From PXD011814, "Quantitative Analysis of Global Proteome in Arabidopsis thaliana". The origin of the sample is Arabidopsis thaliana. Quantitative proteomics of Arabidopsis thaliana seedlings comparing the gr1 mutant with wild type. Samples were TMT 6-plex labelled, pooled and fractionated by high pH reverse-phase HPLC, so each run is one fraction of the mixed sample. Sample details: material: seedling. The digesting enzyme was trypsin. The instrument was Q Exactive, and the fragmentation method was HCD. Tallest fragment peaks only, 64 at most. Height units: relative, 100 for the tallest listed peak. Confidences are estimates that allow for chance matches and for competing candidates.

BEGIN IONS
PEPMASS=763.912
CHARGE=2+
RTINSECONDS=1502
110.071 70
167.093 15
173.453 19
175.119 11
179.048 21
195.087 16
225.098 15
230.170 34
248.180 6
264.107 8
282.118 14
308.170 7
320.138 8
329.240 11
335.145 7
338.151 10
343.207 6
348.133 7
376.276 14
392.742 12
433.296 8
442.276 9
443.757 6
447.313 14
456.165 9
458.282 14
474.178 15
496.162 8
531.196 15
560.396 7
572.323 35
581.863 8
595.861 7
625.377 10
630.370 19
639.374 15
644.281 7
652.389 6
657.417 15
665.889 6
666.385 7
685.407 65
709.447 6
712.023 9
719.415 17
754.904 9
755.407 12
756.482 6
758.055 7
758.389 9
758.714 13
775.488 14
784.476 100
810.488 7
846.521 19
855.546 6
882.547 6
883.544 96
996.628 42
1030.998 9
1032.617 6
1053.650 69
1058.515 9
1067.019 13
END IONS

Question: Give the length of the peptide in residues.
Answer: Its length is 12 residues.

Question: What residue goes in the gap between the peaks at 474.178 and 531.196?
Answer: The gap amounts to 57.018; the matching residue is glycine (G) at residue mass 57.021.

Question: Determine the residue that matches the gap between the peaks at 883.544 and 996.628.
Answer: Taking the difference yields 113.084, in agreement with leucine or isoleucine (L/I), residue mass 113.084.

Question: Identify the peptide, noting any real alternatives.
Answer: [TMT6plex]-VENIVVIGHSAC[Carbamidomethyl] (high)

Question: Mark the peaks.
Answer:
- 110.071: H immonium
- 167.093: int. GH-CO
- 179.048: y1
- 195.087: int. GH
- 225.098: int. HS
- 230.170: cleaved tag
- 264.107: int. GHS-H2O
- 282.118: int. GHS
- 308.170: int. IGH
- 329.240: b1
- 456.165: y4-H2O
- 458.282: b2
- 474.178: y4
- 531.196: y5
- 572.323: b3
- 595.861: b9^2+
- 630.370: b10-H2O^2+
- 639.374: b10^2+
- 644.281: y6
- 657.417: a4
- 665.889: b11-H2O^2+
- 666.385: b11-NH3^2+
- 685.407: b4
- 754.904: p-H2O^2+
- 755.407: p-H2O^2+ isotope
- 756.482: a5
- 784.476: b5
- 855.546: a6
- 883.544: b6
- 996.628: b7
- 1053.650: b8